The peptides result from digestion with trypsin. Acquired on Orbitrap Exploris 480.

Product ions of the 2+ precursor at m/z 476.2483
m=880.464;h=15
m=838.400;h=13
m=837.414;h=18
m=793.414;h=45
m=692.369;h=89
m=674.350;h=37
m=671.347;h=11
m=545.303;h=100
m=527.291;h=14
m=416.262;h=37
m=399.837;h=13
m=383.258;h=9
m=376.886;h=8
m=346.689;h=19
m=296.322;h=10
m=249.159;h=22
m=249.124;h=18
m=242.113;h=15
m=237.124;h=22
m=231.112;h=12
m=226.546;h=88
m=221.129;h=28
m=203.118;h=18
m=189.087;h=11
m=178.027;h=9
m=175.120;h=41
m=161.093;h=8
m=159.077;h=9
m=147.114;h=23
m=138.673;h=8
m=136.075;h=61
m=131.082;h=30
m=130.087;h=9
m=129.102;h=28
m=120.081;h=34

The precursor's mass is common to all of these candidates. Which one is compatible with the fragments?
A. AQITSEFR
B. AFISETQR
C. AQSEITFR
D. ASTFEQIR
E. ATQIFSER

Answer: D (ASTFEQIR). Number of matched b and y ions: 2 for A, 2 for B, 2 for C, 8 for D and 2 for E.

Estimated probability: 99%
Interpreted peaks: y4 = 545.303, y5 = 692.369, y6 = 793.414, y1 = 175.120, y5-H2O = 674.350, y3 = 416.262, imm F = 120.081, a2 = 131.082, internal TF-CO = 221.129, y5^2 = 346.689, internal TF = 249.124, y7 = 880.464, b3-H2O = 242.113, y4-H2O = 527.291, internal TF-H2O = 231.112, internal ST = 189.087, b2 = 159.077, internal ST-CO = 161.093